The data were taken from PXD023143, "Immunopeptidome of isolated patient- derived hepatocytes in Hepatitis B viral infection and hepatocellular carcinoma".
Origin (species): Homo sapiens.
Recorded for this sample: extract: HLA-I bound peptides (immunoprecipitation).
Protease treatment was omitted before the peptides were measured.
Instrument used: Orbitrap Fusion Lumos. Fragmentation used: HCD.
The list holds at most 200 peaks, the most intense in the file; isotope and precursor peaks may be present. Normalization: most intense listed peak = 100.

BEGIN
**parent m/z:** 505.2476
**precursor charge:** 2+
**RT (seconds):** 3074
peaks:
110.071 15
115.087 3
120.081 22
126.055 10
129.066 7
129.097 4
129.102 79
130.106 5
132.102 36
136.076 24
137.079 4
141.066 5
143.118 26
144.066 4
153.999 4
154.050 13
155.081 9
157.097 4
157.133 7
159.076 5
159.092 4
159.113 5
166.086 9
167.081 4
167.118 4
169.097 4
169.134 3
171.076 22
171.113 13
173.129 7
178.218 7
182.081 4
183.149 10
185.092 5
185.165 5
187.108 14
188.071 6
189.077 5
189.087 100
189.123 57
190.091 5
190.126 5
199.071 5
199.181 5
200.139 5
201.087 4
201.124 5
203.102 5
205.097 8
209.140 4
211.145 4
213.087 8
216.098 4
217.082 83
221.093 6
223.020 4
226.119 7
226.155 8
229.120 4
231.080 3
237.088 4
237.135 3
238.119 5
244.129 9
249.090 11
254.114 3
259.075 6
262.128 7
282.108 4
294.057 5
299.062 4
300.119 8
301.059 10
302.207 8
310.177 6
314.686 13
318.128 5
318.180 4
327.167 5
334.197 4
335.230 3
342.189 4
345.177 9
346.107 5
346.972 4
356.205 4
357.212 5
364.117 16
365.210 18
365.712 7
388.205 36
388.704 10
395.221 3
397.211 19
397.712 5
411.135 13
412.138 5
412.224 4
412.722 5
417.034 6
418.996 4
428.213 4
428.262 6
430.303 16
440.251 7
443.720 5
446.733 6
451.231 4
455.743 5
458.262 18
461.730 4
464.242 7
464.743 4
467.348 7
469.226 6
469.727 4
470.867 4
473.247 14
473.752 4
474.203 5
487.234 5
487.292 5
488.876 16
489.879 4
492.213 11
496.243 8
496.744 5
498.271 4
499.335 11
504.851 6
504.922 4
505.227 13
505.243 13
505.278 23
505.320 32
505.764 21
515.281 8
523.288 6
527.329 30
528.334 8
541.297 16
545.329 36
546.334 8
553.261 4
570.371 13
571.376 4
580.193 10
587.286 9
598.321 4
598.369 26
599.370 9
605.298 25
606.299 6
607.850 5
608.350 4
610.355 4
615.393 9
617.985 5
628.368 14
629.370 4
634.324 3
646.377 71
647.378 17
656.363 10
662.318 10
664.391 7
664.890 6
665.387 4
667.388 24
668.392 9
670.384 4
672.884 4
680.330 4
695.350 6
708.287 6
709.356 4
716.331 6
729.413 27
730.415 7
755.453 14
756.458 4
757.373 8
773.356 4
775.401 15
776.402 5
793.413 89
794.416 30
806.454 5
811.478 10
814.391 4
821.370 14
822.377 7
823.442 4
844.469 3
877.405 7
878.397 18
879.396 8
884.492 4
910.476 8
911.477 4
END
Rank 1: SEM[+15.9949]TDKLGL
P(correct): 0.99
Next best: none close
Formula: C41H72N10O17S
Theoretical neutral mass: 1008.4798 Da
Bond coverage: 8 of 8
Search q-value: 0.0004
Species: Homo sapiens
Precursor neutral mass: 1008.481 Da
Order not fixed by the main ion series: none
Labelled peaks: a2 = 189.087, y7 = 793.413, b2 = 217.082, y6 = 646.377, y2 = 189.123, y7-H2O++ = 388.205, y1 = 132.102, y5 = 545.329, y7 isotope = 794.416, y7-CH4SO = 729.413, y7++ = 397.211, internal TDKL = 458.262, b8 = 878.397, y7-CH4SO++ = 365.210, y6 isotope = 647.378, b3 = 364.117, y4 = 430.303, y7-H2O = 775.401, b7 = 821.370, parent-CH4SO++ = 473.247, y6-H2O = 628.368, y2-H2O = 171.113, y6-H2O++ = 314.686, internal M[+15.9949]T = 249.090, internal M[+15.9949]TDK = 492.213, b5 = 580.193, y7-H2O++ isotope = 388.704, internal DK = 244.129, internal TDK = 345.177, y5 isotope = 546.334, b3-CH4SO = 300.119, b7-CH4SO = 757.373, parent-H2O++ = 496.243, y3 = 302.207, b8 isotope = 879.396, b7 isotope = 822.377, y7-CH4SO++ isotope = 365.712, y7-CH4SO isotope = 730.415, b6 = 708.287, y7++ isotope = 397.712, a2 isotope = 190.091, y7-H2O isotope = 776.402, internal DKL = 357.212, y2 isotope = 190.126, parent-H2O++ isotope = 496.744, b3-H2O = 346.107, internal TDK-H2O = 327.167, b2-H2O = 199.071, b8-CH4SO = 814.391, parent-CH4SO++ isotope = 473.752, y6-H2O isotope = 629.370, y8++ = 461.730, internal M[+15.9949]T-H2O = 231.080